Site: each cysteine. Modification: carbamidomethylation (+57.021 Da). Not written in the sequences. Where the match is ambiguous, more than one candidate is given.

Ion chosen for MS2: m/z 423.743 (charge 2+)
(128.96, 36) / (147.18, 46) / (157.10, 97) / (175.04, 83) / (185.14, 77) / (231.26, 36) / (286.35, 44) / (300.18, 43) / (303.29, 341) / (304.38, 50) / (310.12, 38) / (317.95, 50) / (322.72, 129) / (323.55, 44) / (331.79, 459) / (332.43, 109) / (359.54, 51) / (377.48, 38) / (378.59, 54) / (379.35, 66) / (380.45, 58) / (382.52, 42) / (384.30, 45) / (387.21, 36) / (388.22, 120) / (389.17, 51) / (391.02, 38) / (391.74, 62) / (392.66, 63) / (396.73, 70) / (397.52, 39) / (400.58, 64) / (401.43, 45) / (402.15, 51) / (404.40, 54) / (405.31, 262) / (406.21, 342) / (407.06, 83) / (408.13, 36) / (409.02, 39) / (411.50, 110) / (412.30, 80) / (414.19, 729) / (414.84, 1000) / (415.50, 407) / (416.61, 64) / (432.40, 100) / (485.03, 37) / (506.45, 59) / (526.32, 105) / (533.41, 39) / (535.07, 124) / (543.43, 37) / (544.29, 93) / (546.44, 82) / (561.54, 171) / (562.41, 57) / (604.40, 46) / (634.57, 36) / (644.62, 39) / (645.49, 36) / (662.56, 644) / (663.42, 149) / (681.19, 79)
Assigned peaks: 157.10 a2 or y1-18, 175.04 y1, 185.14 b2, 303.29 y2, 331.79 y5^2, 388.22 y6^2, 414.84 p-18^2, 432.40 y3, 526.32 b5-18, 543.43 y4-18, 544.29 b5, 561.54 y4, 562.41 y4 M+1, 662.56 y5, 663.42 y5 M+1
Proposed sequence: ALTEEKR (very high)
Modified residues: none; Formula: C35H63N11O13; Calculated mass: 845.4607 Da; Intensity explained: 45%; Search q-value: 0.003; Protein match: Inositol monophosphatase 2 (Impa2, Q91UZ5); Position in protein: 39-45; Neutral mass: 845.471 Da

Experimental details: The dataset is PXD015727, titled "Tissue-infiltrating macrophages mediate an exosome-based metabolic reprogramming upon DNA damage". Sampled organism(s): Mus musculus. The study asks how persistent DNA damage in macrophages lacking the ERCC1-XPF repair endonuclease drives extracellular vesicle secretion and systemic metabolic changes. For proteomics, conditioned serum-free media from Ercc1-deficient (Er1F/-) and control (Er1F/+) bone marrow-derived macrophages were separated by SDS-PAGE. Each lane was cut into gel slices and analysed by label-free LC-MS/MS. Sample details: run type: fraction series; material: bone marrow-derived macrophage conditioned medium; medium: serum-free medium; time: 24 hours culture; extract: SDS-PAGE gel slices, in-gel trypsin digest. Proteins were digested with trypsin. Source instrument: LTQ Orbitrap. Expect fragment mass errors of up to 0.5 m/z.